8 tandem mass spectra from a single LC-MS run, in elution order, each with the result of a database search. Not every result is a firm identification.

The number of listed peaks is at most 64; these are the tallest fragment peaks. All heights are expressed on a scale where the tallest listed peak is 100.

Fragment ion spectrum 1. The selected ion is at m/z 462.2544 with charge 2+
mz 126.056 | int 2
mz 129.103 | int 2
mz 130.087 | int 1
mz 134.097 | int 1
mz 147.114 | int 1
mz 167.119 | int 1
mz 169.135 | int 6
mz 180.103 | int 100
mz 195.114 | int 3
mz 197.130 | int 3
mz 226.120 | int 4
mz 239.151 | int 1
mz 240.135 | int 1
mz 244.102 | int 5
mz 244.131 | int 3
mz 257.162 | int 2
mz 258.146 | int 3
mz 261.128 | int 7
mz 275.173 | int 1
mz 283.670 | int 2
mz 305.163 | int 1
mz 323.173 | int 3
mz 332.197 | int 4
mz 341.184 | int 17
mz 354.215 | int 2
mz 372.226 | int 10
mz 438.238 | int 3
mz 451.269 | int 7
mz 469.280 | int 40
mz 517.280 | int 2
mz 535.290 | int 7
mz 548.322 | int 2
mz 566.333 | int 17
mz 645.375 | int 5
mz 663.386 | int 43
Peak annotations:
  147.114 y1
  275.173 y2
  372.226 y3
  469.280 y4
  566.333 y5
  283.670 y5^2
  663.386 y6
  332.197 y6^2
  261.128 b2
  129.103 y1-H2O
  130.087 y1-NH3
  257.162 y2-H2O
  258.146 y2-NH3
  354.215 y3-H2O
  451.269 y4-H2O
  197.130 b2-CH4SO
  167.119 internal PP-CO
  195.114 internal PP
  226.120 internal PQ
  323.173 internal PPQ
  517.280 internal PPPPQ
Peptide call: LM[Oxidation]PPPPQK (0.90)

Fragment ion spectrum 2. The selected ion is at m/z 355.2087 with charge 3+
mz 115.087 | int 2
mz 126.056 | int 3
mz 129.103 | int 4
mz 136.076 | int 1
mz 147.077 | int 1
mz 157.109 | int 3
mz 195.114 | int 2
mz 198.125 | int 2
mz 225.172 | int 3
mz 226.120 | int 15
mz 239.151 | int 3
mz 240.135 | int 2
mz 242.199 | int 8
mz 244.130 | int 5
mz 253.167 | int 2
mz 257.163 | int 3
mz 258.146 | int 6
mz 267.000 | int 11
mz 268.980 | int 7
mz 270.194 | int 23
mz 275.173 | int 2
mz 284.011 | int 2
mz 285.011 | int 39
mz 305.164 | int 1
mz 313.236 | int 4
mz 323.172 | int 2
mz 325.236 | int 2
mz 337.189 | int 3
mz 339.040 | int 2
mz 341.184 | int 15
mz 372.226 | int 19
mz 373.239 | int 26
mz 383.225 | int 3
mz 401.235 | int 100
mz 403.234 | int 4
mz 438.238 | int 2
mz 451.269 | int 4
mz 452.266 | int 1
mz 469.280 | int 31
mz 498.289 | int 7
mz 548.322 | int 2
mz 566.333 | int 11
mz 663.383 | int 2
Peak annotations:
  275.173 y2
  372.226 y3
  469.280 y4
  566.333 y5
  663.383 y6
  270.194 b2
  401.235 b3
  498.289 b4
  129.103 y1-H2O
  257.163 y2-H2O
  258.146 y2-NH3
  451.269 y4-H2O
  253.167 b2-NH3
  383.225 b3-H2O
  242.199 a2
  373.239 a3
  195.114 internal PP
  198.125 internal PQ-CO
  226.120 internal PQ
  323.172 internal PPQ
Peptide call: RLMPPPPQK (0.99)

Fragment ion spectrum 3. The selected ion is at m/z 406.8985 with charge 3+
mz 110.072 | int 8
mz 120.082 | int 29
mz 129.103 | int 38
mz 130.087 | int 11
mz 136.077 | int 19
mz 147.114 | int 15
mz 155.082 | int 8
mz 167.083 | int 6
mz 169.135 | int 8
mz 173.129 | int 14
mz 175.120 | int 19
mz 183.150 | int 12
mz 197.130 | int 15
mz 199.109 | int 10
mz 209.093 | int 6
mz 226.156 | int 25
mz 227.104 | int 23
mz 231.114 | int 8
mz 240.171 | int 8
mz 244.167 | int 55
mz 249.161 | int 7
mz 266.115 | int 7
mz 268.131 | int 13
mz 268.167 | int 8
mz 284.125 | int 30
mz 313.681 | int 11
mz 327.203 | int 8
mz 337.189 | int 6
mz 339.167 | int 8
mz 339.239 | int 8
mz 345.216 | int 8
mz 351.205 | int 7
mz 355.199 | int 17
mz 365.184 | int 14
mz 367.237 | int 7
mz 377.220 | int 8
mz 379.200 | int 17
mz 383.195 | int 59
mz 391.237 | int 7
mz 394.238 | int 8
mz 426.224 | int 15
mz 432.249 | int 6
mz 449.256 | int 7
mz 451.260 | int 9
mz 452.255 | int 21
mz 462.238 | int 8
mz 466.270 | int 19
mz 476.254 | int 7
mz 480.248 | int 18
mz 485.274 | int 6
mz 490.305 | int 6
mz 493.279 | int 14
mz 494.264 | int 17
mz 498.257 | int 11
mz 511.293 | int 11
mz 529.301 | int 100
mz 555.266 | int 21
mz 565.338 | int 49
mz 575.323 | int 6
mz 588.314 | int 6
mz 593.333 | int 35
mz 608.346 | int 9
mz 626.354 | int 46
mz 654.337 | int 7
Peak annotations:
  147.114 y1
  244.167 y2
  345.216 y3
  432.249 y4
  529.301 y5
  626.354 y6
  313.681 y6^2
  197.130 b2
  383.195 b4
  480.248 b5
  593.333 b6
  129.103 y1-H2O
  130.087 y1-NH3
  226.156 y2-H2O
  327.203 y3-H2O
  511.293 y5-H2O
  608.346 y6-H2O
  365.184 b4-H2O
  462.238 b5-H2O
  575.323 b6-H2O
  169.135 a2
  355.199 a4
  452.255 a5
  565.338 a6
  155.082 internal GP
  199.109 internal TP
  209.093 internal PE-H2O
  227.104 internal PE
  266.115 internal PEG-H2O
  268.167 internal GPI
  284.125 internal PEG
  494.264 internal PEGPI
Peptide call: VPEGPIPPSTPK (0.98)

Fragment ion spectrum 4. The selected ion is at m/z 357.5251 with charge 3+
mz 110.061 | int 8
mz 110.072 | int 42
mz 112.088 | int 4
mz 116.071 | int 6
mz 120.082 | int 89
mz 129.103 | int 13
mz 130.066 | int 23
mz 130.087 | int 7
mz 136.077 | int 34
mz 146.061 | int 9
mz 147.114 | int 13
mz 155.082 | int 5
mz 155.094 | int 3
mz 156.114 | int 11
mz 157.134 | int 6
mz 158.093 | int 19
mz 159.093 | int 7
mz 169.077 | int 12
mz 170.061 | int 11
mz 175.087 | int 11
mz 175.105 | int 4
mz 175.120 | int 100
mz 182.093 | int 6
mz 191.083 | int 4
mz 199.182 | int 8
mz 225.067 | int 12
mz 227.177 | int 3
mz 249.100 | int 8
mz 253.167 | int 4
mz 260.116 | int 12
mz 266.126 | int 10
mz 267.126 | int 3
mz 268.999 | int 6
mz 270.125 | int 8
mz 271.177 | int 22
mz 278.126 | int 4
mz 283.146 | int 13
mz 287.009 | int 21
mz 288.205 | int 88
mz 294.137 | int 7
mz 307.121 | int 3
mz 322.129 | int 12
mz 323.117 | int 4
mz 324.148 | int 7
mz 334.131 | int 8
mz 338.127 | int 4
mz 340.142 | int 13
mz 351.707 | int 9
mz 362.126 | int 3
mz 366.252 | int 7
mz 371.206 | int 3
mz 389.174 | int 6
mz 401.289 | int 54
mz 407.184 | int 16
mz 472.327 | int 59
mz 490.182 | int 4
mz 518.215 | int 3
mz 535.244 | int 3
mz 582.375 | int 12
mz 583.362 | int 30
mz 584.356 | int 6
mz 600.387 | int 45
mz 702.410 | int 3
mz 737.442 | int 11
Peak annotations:
  175.120 y1
  288.205 y2
  401.289 y3
  472.327 y4
  600.387 y5
  737.442 y6
  158.093 y1-NH3
  271.177 y2-NH3
  583.362 y5-NH3
  270.125 b2-CH4SO
  407.184 b3-CH4SO
  535.244 b4-CH4SO
  199.182 internal LL-CO
  227.177 internal LL
  266.126 internal HQ
  324.148 internal WH
  110.072 imm(H)
  112.088 imm(R-NH3)
  159.093 imm(W)
Peptide call: M[Oxidation]WHQALLR (0.99)

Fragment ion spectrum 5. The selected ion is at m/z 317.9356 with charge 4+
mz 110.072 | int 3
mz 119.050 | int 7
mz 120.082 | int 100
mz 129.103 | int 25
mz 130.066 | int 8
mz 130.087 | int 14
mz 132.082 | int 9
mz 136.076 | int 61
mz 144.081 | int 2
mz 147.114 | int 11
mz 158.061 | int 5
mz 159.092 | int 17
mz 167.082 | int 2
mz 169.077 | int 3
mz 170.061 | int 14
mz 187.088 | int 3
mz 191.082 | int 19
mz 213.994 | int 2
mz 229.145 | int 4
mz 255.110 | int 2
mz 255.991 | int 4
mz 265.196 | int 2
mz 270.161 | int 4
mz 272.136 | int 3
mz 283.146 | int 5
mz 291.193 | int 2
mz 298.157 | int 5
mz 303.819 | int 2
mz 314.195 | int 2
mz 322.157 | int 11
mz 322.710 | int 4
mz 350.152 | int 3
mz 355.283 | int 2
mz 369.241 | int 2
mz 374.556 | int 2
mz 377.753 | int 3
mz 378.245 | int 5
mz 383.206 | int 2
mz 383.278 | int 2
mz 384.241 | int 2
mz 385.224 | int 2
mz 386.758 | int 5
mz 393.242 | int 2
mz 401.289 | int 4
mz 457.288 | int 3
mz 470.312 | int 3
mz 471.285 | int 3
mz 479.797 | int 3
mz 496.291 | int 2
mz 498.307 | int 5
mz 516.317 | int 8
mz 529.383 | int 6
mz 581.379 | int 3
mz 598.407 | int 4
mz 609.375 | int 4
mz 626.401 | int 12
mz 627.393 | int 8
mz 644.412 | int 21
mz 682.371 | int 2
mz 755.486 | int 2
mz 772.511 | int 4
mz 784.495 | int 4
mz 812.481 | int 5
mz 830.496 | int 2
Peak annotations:
  147.114 y1
  529.383 y4
  265.196 y4^2
  644.412 y5
  322.710 y5^2
  772.511 y6
  386.758 y6^2
  479.797 y7^2
  374.556 y8^3
  129.103 y1-H2O
  130.087 y1-NH3
  626.401 y5-H2O
  314.195 y5-NH3^2
  755.486 y6-NH3
  377.753 y6-H2O^2
  378.245 y6-NH3^2
  471.285 y7-NH3^2
  283.146 a2
  272.136 internal DR
  322.157 internal YW-CO
  350.152 internal YW
  383.278 internal RLL
  385.224 internal DRL
  498.307 internal DRLL
  120.082 imm(F)
  136.076 imm(Y)
  159.092 imm(W)
Peptide call: FYWKDRLLK (0.99)

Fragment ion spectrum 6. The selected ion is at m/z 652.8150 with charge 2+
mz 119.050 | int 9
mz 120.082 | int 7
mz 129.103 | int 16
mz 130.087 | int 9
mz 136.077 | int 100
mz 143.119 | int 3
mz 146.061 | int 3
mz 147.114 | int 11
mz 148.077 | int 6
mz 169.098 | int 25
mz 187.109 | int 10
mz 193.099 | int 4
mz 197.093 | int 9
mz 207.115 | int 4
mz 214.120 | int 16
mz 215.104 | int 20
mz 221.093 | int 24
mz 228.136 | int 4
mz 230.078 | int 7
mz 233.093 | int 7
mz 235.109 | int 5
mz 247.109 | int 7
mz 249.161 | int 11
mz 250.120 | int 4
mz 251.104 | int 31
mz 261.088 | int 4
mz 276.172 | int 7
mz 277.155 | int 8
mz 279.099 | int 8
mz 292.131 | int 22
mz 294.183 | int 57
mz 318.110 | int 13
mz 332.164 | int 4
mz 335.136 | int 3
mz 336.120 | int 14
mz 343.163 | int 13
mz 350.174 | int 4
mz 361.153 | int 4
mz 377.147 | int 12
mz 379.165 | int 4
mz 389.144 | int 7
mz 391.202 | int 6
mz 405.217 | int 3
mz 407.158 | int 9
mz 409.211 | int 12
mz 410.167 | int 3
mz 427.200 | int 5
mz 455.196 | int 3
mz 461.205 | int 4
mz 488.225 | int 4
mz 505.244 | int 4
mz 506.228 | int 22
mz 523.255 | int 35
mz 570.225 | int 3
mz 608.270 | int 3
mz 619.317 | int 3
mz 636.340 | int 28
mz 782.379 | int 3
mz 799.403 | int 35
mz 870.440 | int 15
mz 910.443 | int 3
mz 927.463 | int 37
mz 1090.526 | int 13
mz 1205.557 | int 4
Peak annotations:
  147.114 y1
  294.183 y2
  409.211 y3
  523.255 y4
  636.340 y5
  799.403 y6
  870.440 y7
  927.463 y8
  1090.526 y9
  1205.557 y10
  215.104 b2
  506.228 b5
  782.379 b7
  129.103 y1-H2O
  130.087 y1-NH3
  276.172 y2-H2O
  277.155 y2-NH3
  391.202 y3-H2O
  505.244 y4-H2O
  619.317 y5-NH3
  910.443 y8-NH3
  197.093 b2-H2O
  187.109 a2
  350.174 a3
  193.099 internal YG-CO
  207.115 internal AY-CO
  221.093 internal YG
  228.136 internal IN
  230.078 internal ND
  235.109 internal AY
  251.104 internal N[Deamidated]Y-CO
  279.099 internal N[Deamidated]Y
  292.131 internal YGA
  336.120 internal N[Deamidated]YG
  343.163 internal IND
  377.147 internal NDF
  405.217 internal GAYI
  407.158 internal N[Deamidated]YGA
  455.196 internal YGAY
  120.082 imm(F)
  136.077 imm(Y)
Peptide call: VN[Deamidated]YGAYINDFK (0.99)

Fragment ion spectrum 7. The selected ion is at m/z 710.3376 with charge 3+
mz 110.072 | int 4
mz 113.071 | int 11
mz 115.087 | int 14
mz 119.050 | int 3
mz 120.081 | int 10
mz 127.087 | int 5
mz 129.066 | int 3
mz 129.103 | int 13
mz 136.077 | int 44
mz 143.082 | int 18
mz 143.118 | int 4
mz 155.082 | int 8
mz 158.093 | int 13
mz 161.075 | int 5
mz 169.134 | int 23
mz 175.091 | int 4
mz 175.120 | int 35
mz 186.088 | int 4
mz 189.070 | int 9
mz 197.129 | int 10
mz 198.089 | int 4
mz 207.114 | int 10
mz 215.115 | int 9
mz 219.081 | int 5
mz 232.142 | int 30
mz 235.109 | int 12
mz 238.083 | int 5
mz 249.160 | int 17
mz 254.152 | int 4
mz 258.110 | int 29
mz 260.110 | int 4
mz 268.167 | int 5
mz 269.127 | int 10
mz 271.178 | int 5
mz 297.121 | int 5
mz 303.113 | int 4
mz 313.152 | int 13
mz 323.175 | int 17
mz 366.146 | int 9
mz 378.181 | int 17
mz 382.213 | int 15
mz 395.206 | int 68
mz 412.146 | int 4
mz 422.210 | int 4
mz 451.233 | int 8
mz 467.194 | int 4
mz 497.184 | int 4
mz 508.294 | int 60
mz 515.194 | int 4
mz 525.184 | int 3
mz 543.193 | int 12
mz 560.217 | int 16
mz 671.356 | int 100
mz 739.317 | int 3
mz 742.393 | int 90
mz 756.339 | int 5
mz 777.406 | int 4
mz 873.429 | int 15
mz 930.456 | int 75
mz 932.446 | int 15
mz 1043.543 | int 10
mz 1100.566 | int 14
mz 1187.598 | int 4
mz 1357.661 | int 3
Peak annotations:
  175.120 y1
  232.142 y2
  395.206 y3
  508.294 y4
  671.356 y5
  742.393 y6
  873.429 y7
  930.456 y8
  1043.543 y9
  1100.566 y10
  1187.598 y11
  143.082 b2
  258.110 b3
  560.217 b6
  756.339 b8
  158.093 y1-NH3
  215.115 y2-NH3
  378.181 y3-NH3
  543.193 b6-NH3
  739.317 b8-NH3
  115.087 a2
  161.075 internal MG-CO
  169.134 internal PV-CO
  186.088 internal GQ
  189.070 internal MG
  197.129 internal PV
  207.114 internal AY-CO
  235.109 internal AY
  254.152 internal PVG
  260.110 internal GMA
  269.127 internal GNP
  303.113 internal MGN
  382.213 internal PVGQ
  136.077 imm(Y)
Peptide call: AADMGNPVGQSGLGMAYLYGR as its M+1 isotope (0.70); else AADMGNPVGQ[Deamidated]SGLGMAYLYGR (0.15)
The 1 Da shift has two readings: isotope or deamidation.

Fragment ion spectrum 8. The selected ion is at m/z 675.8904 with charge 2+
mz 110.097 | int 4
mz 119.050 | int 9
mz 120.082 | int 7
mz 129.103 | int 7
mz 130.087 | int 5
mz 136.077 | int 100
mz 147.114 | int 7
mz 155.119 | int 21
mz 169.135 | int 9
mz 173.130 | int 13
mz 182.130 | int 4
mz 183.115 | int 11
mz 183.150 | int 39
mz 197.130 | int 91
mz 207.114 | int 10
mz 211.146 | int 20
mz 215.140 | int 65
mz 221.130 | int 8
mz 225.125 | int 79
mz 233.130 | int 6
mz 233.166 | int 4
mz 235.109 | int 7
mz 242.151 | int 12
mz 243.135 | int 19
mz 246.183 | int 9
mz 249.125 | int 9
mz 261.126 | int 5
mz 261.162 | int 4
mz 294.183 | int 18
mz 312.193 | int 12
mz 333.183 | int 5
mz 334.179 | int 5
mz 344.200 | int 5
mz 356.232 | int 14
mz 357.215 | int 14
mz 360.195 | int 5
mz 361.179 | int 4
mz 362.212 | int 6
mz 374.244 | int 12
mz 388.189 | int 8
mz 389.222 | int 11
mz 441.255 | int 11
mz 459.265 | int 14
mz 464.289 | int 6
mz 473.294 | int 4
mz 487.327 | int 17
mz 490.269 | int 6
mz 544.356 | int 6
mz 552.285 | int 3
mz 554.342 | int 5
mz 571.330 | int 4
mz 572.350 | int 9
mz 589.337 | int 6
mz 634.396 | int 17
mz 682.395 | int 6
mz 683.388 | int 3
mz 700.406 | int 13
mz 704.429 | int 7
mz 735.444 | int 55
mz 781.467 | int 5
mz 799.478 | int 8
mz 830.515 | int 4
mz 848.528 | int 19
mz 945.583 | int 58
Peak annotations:
  147.114 y1
  246.183 y2
  374.244 y3
  487.327 y4
  634.396 y5
  735.444 y6
  848.528 y7
  945.583 y8
  473.294 y8^2
  243.135 b2
  129.103 y1-H2O
  130.087 y1-NH3
  356.232 y3-H2O
  357.215 y3-NH3
  830.515 y7-H2O
  464.289 y8-H2O^2
  225.125 b2-H2O
  388.189 b3-H2O
  215.140 a2
  183.150 internal PL-CO
  211.146 internal PL
  221.130 internal TF-CO
  233.130 internal YP-CO
  233.166 internal FI-CO
  242.151 internal IQ
  249.125 internal TF
  261.126 internal YP
  261.162 internal FI
  294.183 internal PLT-H2O
  312.193 internal PLT
  344.200 internal LTF-H2O
  362.212 internal LTF
  389.222 internal FIQ
  459.265 internal PLTF
  490.269 internal TFIQ
  572.350 internal PLTFI
  700.406 internal PLTFIQ
  120.082 imm(F)
  136.077 imm(Y)
Peptide call: [Acetyl]-SLYPLTFIQVK (0.99)

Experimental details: Organism of origin: Homo sapiens. Proteolytic enzyme: trypsin. Fragmentation: HCD.